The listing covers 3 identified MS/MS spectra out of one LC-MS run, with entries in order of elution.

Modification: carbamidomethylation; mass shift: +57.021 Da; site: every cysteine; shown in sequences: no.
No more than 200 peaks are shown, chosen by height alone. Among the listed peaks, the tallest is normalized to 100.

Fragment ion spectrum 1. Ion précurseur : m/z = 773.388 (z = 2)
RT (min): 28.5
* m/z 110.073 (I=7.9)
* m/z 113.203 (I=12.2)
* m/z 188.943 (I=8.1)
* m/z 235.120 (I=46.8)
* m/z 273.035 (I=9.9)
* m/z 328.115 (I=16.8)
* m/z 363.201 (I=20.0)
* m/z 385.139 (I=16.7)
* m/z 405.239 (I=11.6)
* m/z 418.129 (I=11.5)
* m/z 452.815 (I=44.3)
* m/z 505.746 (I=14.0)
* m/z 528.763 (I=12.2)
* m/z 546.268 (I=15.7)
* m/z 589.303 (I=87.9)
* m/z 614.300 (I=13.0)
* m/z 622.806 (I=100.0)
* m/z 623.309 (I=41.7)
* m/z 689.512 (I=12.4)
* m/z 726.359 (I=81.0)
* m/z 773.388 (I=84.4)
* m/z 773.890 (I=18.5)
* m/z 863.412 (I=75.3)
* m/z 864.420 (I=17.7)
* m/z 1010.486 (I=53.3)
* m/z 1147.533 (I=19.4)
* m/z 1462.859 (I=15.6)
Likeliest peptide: TSLPHFHHPETSR (secure, 99%)
Bonds covered: 7 of 12; Taxon: Homo sapiens; Measured neutral mass: 1544.761 Da
Peak annotations: 363.201 = y3, 589.303 = y5, 726.359 = y6, 863.412 = y7, 1010.486 = y8, 505.746 = y8^2, 1147.533 = y9, 622.806 = y10^2, 614.300 = y10-NH3^2, 773.388 = precursor^2, 235.120 = int PH, 110.073 = immonium H, 623.309 = y10^2 isotope, 773.890 = precursor^2 isotope, 864.420 = y7 isotope

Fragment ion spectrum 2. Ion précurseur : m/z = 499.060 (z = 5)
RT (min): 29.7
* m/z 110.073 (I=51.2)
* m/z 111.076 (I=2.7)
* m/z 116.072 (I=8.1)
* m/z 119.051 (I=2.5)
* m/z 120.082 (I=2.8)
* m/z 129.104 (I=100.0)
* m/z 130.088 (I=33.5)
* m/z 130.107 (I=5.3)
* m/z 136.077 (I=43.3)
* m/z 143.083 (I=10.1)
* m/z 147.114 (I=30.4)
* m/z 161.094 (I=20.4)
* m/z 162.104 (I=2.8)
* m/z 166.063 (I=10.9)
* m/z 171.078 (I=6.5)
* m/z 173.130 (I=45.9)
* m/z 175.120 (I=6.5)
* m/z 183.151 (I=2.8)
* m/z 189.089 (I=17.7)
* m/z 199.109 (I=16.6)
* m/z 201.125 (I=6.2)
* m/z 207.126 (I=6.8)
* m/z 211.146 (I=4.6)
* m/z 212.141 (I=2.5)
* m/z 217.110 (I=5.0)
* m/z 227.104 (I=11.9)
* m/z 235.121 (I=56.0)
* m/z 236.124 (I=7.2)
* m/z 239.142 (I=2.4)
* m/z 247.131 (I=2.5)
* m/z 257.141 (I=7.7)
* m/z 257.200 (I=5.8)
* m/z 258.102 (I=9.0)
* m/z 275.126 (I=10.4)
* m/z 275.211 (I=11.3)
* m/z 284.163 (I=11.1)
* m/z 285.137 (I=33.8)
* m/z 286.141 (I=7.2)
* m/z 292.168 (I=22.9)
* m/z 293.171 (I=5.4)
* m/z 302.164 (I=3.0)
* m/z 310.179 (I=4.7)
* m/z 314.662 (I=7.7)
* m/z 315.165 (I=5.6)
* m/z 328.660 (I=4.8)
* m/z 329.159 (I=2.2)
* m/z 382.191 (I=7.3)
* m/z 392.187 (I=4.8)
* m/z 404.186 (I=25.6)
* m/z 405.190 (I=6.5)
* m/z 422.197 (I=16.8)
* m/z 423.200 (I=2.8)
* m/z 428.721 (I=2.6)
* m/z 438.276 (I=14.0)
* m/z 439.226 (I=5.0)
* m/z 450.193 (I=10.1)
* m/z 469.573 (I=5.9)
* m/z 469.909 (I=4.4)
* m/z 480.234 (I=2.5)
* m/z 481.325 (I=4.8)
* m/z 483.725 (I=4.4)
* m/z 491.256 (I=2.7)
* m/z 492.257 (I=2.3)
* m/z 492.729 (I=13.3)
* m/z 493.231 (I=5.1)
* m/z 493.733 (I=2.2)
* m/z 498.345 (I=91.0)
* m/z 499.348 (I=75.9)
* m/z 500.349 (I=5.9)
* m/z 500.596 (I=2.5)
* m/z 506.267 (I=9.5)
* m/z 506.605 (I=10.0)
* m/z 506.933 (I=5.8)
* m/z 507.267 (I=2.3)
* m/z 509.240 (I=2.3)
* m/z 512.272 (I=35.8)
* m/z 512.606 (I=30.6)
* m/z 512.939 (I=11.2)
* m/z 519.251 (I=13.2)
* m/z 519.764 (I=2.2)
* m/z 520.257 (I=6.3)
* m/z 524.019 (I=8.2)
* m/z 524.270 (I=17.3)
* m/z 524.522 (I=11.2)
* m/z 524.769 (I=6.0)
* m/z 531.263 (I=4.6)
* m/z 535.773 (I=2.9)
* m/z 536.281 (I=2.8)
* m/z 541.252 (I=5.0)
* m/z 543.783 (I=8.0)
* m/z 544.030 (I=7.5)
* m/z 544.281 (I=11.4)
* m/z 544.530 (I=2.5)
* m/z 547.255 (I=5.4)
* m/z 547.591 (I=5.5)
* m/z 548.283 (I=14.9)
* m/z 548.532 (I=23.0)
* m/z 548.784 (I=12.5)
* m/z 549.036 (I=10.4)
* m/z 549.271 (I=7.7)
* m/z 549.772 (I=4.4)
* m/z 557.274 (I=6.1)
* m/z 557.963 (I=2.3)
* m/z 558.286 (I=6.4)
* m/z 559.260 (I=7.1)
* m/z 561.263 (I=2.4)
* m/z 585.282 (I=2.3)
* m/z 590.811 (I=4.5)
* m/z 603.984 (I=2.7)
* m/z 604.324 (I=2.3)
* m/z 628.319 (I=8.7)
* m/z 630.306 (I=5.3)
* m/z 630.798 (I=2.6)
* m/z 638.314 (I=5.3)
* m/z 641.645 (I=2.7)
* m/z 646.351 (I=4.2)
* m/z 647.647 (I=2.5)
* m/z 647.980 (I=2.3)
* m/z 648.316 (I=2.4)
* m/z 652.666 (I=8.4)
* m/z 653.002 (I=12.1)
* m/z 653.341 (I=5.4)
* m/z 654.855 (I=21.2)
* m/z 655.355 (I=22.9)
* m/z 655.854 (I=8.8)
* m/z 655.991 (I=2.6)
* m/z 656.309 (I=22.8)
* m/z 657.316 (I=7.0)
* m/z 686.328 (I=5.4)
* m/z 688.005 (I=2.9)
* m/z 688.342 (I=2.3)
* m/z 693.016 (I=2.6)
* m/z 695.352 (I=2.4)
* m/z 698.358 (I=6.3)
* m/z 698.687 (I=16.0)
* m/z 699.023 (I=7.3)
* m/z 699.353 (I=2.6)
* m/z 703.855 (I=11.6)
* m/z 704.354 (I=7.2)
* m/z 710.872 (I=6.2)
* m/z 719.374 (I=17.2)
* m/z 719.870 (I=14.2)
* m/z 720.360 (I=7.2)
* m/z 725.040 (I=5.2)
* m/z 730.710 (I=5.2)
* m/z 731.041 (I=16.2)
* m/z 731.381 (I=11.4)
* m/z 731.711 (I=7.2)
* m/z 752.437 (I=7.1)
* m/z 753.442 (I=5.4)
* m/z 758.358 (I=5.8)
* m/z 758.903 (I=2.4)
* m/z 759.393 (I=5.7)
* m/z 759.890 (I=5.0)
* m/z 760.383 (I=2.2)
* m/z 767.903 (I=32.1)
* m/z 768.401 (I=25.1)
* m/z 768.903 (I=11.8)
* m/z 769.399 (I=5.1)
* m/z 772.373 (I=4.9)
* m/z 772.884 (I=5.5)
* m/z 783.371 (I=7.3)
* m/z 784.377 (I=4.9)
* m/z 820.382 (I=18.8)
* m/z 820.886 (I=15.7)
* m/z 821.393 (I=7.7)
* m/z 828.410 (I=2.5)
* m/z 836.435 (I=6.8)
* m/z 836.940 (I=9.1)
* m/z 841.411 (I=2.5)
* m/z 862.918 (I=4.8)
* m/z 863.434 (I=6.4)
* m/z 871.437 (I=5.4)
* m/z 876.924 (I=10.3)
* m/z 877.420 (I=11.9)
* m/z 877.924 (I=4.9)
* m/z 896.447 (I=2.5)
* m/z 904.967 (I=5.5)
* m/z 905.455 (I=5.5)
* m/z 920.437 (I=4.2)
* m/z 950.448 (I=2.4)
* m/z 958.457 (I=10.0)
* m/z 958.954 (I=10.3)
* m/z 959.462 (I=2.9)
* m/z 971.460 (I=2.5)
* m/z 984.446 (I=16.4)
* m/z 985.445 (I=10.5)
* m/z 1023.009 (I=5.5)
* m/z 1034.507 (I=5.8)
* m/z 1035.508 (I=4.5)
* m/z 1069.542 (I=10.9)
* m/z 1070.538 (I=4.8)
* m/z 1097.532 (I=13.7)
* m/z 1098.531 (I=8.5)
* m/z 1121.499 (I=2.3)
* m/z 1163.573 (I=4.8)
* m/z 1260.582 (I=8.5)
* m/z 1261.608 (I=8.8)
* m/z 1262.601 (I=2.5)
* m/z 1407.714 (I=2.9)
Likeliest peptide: TSLPHFHHPETSRPDSNIYKK (secure, 99%)
Bonds covered: 15 of 20; Taxon: Homo sapiens; Measured neutral mass: 2490.264 Da
Peak annotations: 147.114 = y1, 275.211 = y2, 438.276 = y3, 752.437 = y6, 654.855 = y11^2, 719.374 = y12^2, 767.903 = y13^2, 512.272 = y13^3, 836.435 = y14^2, 557.963 = y14^3, 904.967 = y15^2, 652.666 = y16^3, 698.358 = y17^3, 730.710 = y18^3, 189.089 = b2, 686.328 = b12^2, 647.647 = b17^3, 129.104 = y1-H2O, 130.088 = y1-NH3, 257.200 = y2-H2O, 710.872 = y12-NH3^2, 758.903 = y13-H2O^2, 759.393 = y13-NH3^2, 896.447 = y15-NH3^2, 171.078 = b2-H2O, 284.163 = b3-H2O, 161.094 = a2, 382.191 = int PHF, 422.197 = int HFH, 519.251 = int PHFH, 559.260 = int HFHH, 656.309 = int PHFHH, 110.073 = immonium H, 120.082 = immonium F, 136.077 = immonium Y, 111.076 = immonium H isotope, 130.107 = y1-H2O isotope, 423.200 = int HFH isotope, 512.606 = y13^3 isotope, 512.939 = y13^3 2nd isotope, 520.257 = int PHFH isotope, 647.980 = b17^3 isotope, 648.316 = b17^3 2nd isotope, 653.002 = y16^3 isotope, 653.341 = y16^3 2nd isotope, 655.355 = y11^2 isotope, 655.854 = y11^2 2nd isotope, 657.316 = int PHFHH isotope, 719.870 = y12^2 isotope, 753.442 = y6 isotope, 759.890 = y13-NH3^2 isotope, 768.401 = y13^2 isotope, 768.903 = y13^2 2nd isotope, 769.399 = y13^2 3rd isotope, 836.940 = y14^2 isotope

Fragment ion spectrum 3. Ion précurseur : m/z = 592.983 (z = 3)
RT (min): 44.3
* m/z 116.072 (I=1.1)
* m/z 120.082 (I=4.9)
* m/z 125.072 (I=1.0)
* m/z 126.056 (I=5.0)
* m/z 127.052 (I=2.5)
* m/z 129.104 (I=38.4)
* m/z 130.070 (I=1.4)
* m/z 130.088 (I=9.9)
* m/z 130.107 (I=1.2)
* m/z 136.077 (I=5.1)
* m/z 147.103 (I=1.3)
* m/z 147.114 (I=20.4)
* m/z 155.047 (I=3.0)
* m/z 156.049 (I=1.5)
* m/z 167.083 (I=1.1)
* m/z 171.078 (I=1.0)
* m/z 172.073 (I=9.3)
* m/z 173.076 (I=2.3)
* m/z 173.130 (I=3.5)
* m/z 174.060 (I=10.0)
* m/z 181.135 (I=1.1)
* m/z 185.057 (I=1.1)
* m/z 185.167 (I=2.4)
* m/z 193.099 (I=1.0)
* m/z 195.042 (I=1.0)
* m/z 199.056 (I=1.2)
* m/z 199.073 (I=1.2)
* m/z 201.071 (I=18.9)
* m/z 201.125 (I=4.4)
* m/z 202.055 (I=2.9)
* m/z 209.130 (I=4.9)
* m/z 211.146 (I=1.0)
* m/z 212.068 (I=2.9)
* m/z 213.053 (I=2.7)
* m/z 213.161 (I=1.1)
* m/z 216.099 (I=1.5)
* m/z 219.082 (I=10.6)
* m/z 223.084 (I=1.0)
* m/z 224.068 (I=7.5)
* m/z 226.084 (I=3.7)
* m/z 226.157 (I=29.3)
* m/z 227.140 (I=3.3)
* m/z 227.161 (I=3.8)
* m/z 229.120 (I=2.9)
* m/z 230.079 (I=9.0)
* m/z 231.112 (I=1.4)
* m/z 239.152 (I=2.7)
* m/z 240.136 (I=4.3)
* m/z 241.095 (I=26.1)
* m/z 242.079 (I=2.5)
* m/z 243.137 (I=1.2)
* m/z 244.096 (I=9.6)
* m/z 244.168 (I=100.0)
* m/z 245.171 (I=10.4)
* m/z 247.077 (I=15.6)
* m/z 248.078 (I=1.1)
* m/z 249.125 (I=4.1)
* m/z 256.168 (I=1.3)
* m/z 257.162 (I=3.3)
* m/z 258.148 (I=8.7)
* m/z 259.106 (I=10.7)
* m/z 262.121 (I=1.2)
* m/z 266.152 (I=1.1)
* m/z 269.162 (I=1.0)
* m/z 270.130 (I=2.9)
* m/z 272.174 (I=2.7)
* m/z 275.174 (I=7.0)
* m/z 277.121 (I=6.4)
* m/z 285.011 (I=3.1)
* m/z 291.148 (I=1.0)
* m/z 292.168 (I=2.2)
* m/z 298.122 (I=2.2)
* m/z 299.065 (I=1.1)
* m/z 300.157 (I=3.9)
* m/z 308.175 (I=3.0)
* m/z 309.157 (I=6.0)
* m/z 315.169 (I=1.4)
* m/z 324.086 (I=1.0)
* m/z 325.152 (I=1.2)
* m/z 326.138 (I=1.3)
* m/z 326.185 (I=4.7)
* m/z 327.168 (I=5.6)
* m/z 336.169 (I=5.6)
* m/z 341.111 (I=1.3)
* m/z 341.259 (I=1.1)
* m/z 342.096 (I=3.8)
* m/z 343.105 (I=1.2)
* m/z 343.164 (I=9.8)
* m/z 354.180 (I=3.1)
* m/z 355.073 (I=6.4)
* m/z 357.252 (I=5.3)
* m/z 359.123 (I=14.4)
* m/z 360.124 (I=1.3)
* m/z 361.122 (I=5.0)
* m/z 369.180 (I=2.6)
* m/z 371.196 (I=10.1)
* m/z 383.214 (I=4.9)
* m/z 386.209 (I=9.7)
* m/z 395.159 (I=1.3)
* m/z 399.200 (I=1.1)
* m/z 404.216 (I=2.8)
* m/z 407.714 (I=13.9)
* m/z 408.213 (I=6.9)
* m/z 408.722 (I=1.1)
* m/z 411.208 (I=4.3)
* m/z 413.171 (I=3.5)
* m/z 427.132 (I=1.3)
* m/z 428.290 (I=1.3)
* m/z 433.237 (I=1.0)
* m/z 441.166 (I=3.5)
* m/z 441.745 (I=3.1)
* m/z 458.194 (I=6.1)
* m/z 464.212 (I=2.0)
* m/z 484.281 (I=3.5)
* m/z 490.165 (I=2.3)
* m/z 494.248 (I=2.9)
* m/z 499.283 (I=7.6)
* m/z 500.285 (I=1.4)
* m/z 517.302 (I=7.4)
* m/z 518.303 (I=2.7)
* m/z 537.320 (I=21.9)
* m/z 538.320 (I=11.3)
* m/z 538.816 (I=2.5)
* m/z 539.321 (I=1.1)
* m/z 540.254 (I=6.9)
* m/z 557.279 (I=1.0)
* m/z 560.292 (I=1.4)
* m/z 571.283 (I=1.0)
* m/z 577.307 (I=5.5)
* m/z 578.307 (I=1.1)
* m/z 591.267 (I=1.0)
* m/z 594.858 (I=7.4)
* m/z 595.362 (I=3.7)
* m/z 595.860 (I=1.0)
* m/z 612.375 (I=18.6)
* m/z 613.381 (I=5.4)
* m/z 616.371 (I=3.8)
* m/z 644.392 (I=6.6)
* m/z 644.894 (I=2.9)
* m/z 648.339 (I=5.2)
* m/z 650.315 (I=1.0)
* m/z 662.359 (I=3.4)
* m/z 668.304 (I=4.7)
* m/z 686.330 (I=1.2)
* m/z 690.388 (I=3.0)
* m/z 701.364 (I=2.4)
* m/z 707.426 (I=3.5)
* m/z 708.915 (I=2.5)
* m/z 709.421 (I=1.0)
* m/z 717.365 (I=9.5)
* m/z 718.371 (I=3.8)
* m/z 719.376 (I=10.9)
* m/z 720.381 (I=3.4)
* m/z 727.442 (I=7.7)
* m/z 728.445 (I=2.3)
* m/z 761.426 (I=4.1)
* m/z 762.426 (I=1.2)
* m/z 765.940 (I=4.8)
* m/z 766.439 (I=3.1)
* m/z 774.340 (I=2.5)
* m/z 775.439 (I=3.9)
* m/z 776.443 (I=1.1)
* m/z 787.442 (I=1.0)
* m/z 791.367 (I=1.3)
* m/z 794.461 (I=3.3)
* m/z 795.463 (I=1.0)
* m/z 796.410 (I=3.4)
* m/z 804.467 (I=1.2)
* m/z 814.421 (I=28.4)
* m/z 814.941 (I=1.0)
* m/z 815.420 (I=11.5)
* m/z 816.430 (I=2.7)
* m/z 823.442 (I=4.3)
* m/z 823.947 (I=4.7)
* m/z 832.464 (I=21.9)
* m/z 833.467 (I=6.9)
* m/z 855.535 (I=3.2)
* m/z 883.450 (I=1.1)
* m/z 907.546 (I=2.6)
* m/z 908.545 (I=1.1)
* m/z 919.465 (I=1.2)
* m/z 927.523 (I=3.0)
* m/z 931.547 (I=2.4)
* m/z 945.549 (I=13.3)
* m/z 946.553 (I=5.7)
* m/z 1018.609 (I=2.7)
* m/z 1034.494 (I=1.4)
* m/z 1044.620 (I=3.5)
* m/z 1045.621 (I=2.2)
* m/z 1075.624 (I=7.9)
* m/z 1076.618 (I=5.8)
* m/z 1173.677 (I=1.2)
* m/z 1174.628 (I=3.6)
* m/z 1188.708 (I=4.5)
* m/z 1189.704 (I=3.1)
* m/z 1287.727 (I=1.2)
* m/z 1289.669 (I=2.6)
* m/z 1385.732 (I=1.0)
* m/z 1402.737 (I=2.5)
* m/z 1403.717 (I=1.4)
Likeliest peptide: MDNQ(+0.98)VLGYKDLAAIPK (probable, 90%); alternatively MDN(+0.98)QVLGYKDLAAIPK (outside chance, 10%)
The fragments leave the site open.
Bonds covered: 12 of 15; Taxon: Homo sapiens; Measured neutral mass: 1775.927 Da
Peak annotations under the best match: 147.114 = y1, 244.168 = y2, 357.252 = y3, 428.290 = y4, 727.442 = y7, 855.535 = y8, 1018.609 = y9, 1075.624 = y10, 1188.708 = y11, 594.858 = y11^2, 644.392 = y12^2, 708.915 = y13^2, 765.940 = y14^2, 247.077 = b2, 361.122 = b3, 490.165 = b4, 129.104 = y1-H2O, 130.088 = y1-NH3, 226.157 = y2-H2O, 227.140 = y2-NH3, 814.941 = y15-NH3^2, 219.082 = a2, 256.168 = int LAA, 300.157 = int DLA, 343.164 = int NQ(+0.98)V, 359.123 = int DNQ(+0.98), 371.196 = int DLAA, 458.194 = int DNQ(+0.98)V, 136.077 = immonium Y, 130.107 = y1-H2O isotope, 227.161 = y2-H2O isotope, 245.171 = y2 isotope, 248.078 = b2 isotope, 360.124 = int DNQ(+0.98) isotope, 595.362 = y11^2 isotope, 595.860 = y11^2 2nd isotope, 644.894 = y12^2 isotope, 709.421 = y13^2 isotope, 728.445 = y7 isotope, 766.439 = y14^2 isotope, 1076.618 = y10 isotope, 1189.704 = y11 isotope

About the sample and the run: The material is from Homo sapiens. Protease: trypsin. Dissociation method: HCD.